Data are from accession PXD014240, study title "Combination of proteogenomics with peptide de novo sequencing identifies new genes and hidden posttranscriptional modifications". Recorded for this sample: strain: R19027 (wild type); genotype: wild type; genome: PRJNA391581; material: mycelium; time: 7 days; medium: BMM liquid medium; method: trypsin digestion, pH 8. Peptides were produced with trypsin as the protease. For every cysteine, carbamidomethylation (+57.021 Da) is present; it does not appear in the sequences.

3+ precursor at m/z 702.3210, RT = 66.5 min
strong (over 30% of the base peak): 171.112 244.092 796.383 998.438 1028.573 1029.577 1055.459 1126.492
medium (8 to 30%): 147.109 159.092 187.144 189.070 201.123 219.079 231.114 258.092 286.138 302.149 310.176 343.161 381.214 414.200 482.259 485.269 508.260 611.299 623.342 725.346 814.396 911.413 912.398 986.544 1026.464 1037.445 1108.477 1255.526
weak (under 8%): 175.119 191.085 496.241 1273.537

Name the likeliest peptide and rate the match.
{"GLDQVFTAM[Oxidation]AGSDANETAYK": 0.99}

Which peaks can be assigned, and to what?
b2: 171.112
int AM[Oxidation]-CO: 191.085
int AM[Oxidation]: 219.079
int DQ: 244.092
b3: 286.138
y2: 310.176
int DQV: 343.161
y3: 381.214
b4: 414.200
y4: 482.259
b5-NH3: 496.241
y5: 611.299
y6: 725.346
y7: 796.383
b8-H2O: 814.396
y8: 911.413
y9: 998.438
y10-H2O: 1037.445
y10: 1055.459
y11-H2O: 1108.477
y11: 1126.492
y12-H2O: 1255.526
y12: 1273.537

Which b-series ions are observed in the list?
b2, b3 and b4.